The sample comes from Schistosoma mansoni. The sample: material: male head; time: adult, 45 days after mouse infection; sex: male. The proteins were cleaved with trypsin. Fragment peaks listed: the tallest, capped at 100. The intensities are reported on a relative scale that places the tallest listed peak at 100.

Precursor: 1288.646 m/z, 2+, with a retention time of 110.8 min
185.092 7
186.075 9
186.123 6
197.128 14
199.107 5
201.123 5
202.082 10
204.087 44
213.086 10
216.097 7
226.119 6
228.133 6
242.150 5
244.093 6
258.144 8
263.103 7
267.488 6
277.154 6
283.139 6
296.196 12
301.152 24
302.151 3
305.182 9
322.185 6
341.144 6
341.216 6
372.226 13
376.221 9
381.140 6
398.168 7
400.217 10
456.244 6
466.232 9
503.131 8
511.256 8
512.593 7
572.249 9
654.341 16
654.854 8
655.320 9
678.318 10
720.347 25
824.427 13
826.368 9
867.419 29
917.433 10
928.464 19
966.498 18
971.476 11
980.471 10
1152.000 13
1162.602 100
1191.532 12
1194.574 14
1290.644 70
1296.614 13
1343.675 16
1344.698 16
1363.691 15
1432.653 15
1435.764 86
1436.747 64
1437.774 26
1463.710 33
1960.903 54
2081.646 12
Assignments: {"305.182": "y3+ +SAK", "376.221": "y4+ +A", "720.347": "y7+ +SQE", "867.419": "y8+ +F", "966.498": "y9+ +V", "1162.602": "y11+ +PV", "1463.710": "y14+ +TAE", "301.152": "b3+ +VSN", "400.217": "b4+ +V", "928.464": "b9+", "201.123": "y2-NH3+", "1344.698": "y13-H2O+", "283.139": "b3-H2O+", "511.256": "b5-NH3+", "372.226": "a4+", "296.196": "int(PVV)"}
Peptide call: VSNVQGTEINATAEPVVFSQEASAK
Match confidence: fairly confident
Mods: none | Share of listed intensity explained: 31% | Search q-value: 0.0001 | Species: Schistosoma mansoni | Order taken from the database: V1-N3, Q5-I9, N10-A11, T12-E14, P15-V16, S19-E21, S23-K25